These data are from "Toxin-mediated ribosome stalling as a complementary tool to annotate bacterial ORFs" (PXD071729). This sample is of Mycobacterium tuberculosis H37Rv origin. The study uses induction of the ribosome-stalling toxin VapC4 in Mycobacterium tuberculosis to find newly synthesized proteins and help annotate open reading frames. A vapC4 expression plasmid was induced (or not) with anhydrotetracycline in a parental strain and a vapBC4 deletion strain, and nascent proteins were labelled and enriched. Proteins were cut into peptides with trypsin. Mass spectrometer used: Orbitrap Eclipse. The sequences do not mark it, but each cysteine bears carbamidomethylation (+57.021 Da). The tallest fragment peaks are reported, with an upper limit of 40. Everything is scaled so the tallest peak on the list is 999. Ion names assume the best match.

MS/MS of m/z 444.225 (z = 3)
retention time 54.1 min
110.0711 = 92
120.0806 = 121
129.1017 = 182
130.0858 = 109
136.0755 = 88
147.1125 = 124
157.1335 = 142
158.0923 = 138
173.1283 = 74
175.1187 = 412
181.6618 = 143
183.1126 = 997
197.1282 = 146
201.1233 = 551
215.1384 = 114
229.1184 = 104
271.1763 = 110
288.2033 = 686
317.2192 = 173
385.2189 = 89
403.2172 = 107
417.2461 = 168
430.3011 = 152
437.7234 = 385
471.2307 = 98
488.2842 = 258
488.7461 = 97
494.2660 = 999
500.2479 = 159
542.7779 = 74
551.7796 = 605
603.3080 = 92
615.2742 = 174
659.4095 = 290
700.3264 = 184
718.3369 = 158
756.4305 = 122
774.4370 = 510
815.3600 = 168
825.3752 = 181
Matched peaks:
175.1187 y1
288.2033 y2
417.2461 y3
488.2842 y4
603.3080 y5
718.3369 y6
437.7234 y7^2
494.2660 y8^2
551.7796 y9^2
229.1184 b2
158.0923 y1-17
271.1763 y2-17
700.3264 y6-18
542.7779 y9-18^2
825.3752 b7-18
201.1233 a2
385.2189 int DIR
500.2479 int DIRD
Sequence: EVDIRDDAELR
Certainty: 99%
Modifications: none | Chemical formula: C54H91N17O22 | Calculated mass: 1329.6525 Da | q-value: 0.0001 | Taxon: Mycobacterium tuberculosis | Stretches of unproven order: E1-V2